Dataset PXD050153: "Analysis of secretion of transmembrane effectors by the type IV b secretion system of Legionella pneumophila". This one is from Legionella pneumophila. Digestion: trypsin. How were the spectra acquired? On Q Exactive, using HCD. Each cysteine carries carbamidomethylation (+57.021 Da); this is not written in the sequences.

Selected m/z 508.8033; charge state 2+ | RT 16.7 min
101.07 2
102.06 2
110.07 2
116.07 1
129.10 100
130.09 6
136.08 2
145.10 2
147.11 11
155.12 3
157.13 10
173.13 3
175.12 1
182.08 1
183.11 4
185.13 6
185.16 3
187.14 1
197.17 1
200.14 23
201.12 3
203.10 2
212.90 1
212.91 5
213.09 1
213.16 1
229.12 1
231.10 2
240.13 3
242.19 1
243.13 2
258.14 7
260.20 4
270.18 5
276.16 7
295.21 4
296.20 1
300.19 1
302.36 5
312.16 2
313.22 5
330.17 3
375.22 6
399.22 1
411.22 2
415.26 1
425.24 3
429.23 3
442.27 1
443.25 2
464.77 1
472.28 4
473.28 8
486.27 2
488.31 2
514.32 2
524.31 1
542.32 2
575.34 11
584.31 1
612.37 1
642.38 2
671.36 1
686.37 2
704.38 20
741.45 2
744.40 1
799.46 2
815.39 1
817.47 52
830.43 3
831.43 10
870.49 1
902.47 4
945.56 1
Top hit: AKLESLVEK
Confidence in the match: 99%
Modifications: none | Elemental formula: C45H81N11O15 | Calculated monoisotopic mass: 1015.5914 Da | Mass error: +0.7 ppm | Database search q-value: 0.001 | Order not fixed by the main ion series: none
Fragment assignments: Imm-E = 102.06; y1-H2O = 129.10; y1-NH3 = 130.09; y1 = 147.11; int(SL-CO) = 173.13; b2-NH3 = 183.11; int(LV-CO) = 185.16; b2 = 200.14; int(SL) = 201.12; int(LV) = 213.16; int(VE) = 229.12; int(KL) = 242.19; int(LE) = 243.13; y2-H2O = 258.14; y2 = 276.16; b3-H2O = 295.21; b3-NH3 = 296.20; int(SLV) = 300.19; int(LES-H2O) = 312.16; b3 = 313.22; int(LES) = 330.17; y3 = 375.22; b4-NH3 = 425.24; int(ESLV) = 429.23; b4 = 442.27; int(LESL) = 443.25; y8-NH3(2+) = 464.77; y8(2+) = 473.28; y4 = 488.31; y5 = 575.34; b6 = 642.38; y6-H2O = 686.37; y6 = 704.38; b7 = 741.45; y7-H2O = 799.46; y7 = 817.47; b8 = 870.49; y8 = 945.56